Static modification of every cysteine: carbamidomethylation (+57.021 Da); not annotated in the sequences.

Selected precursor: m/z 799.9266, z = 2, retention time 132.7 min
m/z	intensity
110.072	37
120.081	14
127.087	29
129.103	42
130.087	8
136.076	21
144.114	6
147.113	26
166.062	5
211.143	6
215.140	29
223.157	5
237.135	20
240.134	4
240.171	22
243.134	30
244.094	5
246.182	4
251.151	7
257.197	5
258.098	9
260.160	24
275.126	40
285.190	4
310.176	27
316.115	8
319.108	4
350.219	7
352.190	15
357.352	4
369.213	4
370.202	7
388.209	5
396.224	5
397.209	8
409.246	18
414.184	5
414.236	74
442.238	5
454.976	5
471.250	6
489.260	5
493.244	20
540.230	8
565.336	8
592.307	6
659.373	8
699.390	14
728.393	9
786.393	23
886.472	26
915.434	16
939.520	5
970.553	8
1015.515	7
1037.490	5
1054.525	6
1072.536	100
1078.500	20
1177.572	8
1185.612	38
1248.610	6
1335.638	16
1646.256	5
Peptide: [Carbamyl]-IEKIGEGTYGVVYK
Confidence: moderate
Not ruled out: IEK[Carbamyl]IGEGTYGVVYK, very low
The fragments leave the site open.
Protein: Cyclin-dependent kinase 1 (CDK1, P06493)
Measured neutral mass: 1597.839 Da
Fragment annotation, assuming the first: 129.103 is a1 | 130.087 is y1-NH3 | 136.076 is immonium Y | 147.113 is y1 | 244.094 is int GEG | 310.176 is y2 | 396.224 is b3-H2O | 397.209 is b3-NH3 | 409.246 is y3 | 414.236 is b3 | 565.336 is y5 | 728.393 is y6 | 886.472 is y8 | 1015.515 is y9 | 1054.525 is y10-H2O | 1072.536 is y10 | 1185.612 is y11

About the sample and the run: Species sampled: Homo sapiens. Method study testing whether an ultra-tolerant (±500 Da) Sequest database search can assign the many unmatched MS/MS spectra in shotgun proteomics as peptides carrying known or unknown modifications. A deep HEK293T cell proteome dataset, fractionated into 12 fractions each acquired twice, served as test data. Enzymatic digestion was performed using trypsin. Dissociation method: HCD.